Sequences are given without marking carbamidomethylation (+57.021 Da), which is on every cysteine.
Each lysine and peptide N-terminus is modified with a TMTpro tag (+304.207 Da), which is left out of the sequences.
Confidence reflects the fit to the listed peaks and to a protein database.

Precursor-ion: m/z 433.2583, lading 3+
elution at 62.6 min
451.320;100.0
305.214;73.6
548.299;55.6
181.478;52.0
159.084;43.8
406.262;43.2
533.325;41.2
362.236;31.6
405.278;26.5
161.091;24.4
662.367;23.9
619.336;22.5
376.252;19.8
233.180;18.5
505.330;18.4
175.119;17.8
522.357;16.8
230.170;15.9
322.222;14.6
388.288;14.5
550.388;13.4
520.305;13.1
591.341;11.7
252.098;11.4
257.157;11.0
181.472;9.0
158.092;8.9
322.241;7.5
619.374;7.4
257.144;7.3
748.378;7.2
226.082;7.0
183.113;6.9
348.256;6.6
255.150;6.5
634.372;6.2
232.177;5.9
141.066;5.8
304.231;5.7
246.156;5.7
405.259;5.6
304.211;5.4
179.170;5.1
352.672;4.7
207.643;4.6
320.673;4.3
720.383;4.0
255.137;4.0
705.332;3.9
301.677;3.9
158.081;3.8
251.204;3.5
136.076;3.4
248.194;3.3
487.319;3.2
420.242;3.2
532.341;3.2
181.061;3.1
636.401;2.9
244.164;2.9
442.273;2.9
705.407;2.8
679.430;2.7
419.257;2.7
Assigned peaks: y1 451.320, intact tag 305.214, b4 619.336, y2 550.388, a4 591.341, b5 748.378, y4^3+ 246.156, a5 720.383, y3 679.430
Best match: SGP[Oxidation]GEVK [less likely]

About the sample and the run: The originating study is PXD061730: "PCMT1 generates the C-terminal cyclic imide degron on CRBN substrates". Species in the dataset: Homo sapiens and Mus musculus. Recorded for this sample: run type: fraction series; material: hippocampus; tmt channels: wild type and Crbn knockout mice (4 each); fraction: 10. Peptides were generated by digestion with trypsin. Note that the data were acquired on Orbitrap Eclipse with HCD fragmentation.